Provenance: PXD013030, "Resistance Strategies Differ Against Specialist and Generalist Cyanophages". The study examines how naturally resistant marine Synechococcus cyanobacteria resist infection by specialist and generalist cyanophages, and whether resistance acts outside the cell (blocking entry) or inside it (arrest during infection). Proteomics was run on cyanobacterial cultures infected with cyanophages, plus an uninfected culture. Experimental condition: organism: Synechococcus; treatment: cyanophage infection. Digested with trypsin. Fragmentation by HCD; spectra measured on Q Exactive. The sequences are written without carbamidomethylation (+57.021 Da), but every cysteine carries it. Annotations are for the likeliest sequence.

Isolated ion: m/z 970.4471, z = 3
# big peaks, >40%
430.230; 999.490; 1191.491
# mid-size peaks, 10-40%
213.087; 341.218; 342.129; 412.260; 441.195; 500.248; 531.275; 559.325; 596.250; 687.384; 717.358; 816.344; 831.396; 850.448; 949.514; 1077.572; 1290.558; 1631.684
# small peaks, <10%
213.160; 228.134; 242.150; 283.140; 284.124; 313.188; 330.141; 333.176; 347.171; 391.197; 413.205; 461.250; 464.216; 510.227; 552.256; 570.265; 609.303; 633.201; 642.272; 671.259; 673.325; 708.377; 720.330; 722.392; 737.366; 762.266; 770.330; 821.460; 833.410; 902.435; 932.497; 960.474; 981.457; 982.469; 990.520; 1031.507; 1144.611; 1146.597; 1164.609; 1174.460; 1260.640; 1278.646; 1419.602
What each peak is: none made
What it could be: no peptide assigned
Precursor neutral mass: 2908.319 Da